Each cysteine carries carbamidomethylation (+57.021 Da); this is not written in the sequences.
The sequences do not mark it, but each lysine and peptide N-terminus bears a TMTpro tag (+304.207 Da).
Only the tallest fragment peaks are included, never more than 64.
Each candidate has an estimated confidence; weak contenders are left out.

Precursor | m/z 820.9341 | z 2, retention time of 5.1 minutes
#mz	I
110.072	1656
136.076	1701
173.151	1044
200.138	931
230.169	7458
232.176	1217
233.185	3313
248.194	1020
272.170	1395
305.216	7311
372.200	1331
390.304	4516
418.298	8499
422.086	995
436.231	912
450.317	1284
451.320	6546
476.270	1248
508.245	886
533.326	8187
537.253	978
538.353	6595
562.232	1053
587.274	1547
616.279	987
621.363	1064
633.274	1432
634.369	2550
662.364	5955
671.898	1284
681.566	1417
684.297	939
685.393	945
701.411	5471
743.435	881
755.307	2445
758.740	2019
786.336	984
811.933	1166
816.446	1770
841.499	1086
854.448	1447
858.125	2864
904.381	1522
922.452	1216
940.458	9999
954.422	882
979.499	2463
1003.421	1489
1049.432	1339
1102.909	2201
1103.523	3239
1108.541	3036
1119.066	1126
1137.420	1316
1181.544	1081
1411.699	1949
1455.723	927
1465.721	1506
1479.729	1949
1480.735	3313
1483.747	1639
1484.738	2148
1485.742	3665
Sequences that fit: {"IDEYDYSK": 0.99}
Mods: only the fixed ones | Chemical formula: C62[13C]14H115N11[15N]4O24 | Theoretical neutral mass: 1639.8590 Da | Mass error: -3.3 ppm | Explained intensity: 51% | Backbone bonds with an ion: 7 of 7 | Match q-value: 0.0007 | Organism: Homo sapiens | Neutral mass: 1639.854 Da
Ion assignments: 451.320 y1+; 538.353 y2+; 701.411 y3+; 816.446 y4+; 979.499 y5+; 1108.541 y6+; 418.298 b1+; 533.326 b2+; 662.364 b3+; 940.458 b5+; 1103.523 b6+; 922.452 b5-H2O+; 390.304 a1+; 634.369 a3+; 811.933 parent-H2O++; 136.076 immonium Y; 305.216 intact tag

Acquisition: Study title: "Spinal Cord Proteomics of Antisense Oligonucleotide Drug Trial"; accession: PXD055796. Organism(s): Homo sapiens. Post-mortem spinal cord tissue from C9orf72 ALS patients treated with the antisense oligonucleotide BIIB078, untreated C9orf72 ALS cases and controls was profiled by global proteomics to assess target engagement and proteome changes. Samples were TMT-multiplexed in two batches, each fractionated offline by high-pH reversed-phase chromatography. The protease used was trypsin. MS instrument: Orbitrap Astral | fragmentation: HCD.